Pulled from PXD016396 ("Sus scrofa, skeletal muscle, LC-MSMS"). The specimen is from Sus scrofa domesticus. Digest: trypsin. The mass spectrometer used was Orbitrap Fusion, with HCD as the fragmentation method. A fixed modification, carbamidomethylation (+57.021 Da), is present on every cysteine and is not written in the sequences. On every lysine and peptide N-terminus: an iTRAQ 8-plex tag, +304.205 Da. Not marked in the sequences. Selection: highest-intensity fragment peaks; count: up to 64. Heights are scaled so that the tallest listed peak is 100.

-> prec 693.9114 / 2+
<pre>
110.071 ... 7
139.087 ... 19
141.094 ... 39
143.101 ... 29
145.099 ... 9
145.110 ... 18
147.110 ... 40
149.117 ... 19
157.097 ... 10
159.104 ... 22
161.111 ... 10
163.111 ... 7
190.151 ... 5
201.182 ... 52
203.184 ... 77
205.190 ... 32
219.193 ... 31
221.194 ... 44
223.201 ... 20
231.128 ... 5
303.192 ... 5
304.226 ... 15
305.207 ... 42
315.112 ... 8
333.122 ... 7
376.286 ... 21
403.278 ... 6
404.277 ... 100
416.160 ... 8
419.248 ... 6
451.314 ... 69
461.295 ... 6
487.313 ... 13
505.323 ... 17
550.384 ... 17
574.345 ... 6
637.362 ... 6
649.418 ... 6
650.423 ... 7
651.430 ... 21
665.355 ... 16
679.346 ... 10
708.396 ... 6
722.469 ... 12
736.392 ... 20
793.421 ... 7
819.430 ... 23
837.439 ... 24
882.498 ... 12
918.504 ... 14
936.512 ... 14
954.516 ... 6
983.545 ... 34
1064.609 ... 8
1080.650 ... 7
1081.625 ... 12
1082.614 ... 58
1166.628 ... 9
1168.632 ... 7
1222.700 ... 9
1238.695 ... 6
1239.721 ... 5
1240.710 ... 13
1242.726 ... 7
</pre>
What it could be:
1) VTCATVK (very strong, 99%)
Molecular formula: C46[13C]14H107N15[15N]2O17S; Mass error: -5.7 ppm; Matched intensity: 37%; Bond coverage: 6 of 6; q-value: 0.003; Neutral mass: 1385.808 Da
What each peak is: 315.112 (int(TCA-H2O)), 333.122 (int(TCA)), 376.286 (a1+), 404.277 (b1+), 451.314 (y1+), 487.313 (b2-H2O+), 505.323 (b2+), 550.384 (y2+), 637.362 (a3+), 651.430 (y3+), 665.355 (b3+), 708.396 (a4+), 722.469 (y4+), 736.392 (b4+), 819.430 (b5-H2O+), 837.439 (b5+), 882.498 (y5+), 918.504 (b6-H2O+), 936.512 (b6+), 983.545 (y6+)